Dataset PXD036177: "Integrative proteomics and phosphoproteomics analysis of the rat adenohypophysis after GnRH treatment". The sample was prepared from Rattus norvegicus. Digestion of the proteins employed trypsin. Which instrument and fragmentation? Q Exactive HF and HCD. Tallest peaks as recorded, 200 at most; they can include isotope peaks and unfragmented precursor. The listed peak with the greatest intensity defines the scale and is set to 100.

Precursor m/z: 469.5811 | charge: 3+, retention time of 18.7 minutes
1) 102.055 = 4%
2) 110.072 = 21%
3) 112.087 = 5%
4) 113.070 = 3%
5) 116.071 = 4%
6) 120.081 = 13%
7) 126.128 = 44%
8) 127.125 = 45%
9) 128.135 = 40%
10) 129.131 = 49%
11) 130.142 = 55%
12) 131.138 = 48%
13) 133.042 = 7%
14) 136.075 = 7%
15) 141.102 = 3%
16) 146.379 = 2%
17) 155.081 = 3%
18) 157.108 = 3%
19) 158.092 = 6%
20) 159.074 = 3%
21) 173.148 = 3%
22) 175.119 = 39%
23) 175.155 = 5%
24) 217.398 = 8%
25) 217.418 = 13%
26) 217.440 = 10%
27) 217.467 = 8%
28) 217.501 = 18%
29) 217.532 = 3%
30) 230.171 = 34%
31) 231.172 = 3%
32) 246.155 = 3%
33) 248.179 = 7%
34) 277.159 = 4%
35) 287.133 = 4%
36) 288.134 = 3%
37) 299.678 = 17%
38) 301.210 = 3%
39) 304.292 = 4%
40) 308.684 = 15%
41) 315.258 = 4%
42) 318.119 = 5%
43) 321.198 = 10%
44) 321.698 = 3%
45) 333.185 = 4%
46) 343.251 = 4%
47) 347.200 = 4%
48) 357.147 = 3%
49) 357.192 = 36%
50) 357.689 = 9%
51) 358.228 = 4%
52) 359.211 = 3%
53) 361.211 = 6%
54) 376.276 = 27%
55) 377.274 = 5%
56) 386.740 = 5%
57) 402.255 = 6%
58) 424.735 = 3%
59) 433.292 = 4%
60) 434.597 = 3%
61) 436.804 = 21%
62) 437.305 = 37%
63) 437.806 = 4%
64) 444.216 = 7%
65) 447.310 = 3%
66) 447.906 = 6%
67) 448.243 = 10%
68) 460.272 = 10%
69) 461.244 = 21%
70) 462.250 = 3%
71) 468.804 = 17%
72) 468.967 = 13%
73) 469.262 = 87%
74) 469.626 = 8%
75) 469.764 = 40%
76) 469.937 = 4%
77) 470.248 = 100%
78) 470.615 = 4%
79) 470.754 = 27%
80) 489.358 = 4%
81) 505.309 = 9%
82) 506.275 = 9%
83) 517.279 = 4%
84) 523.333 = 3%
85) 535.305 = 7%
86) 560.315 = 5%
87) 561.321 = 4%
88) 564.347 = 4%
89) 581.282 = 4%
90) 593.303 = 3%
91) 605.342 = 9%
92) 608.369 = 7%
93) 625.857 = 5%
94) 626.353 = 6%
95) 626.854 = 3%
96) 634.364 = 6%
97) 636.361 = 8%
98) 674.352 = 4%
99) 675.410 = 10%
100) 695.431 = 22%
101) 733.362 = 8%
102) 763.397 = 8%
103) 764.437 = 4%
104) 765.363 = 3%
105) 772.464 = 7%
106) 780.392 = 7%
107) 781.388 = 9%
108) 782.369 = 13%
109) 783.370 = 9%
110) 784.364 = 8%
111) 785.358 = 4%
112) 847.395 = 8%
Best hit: [+229.1629]-MVTGDNVNTAR [very high, 99%]
Formula: C54[13C]4H100N17[15N]O20S; Theoretical neutral mass: 1405.7187 Da; Matched intensity: 33%; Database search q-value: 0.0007; Neutral mass: 1405.721 Da; Residues whose order the peaks leave open: T3-D5
Fragment annotation: 112.087 -> immonium R-NH3, 126.128 -> reporter ion, 127.125 -> reporter ion, 128.135 -> reporter ion, 129.131 -> reporter ion, 130.142 -> reporter ion, 131.138 -> reporter ion, 157.108 -> y1-H2O, 158.092 -> y1-NH3, 175.119 -> y1, 230.171 -> whole tag, 231.172 -> whole tag 13C, 246.155 -> y2, 347.200 -> y3, 361.211 -> b1, 444.216 -> y4-NH3, 460.272 -> b2, 461.244 -> y4, 462.250 -> y4 13C, 560.315 -> y5, 561.321 -> y5 13C, 674.352 -> y6, 733.362 -> b5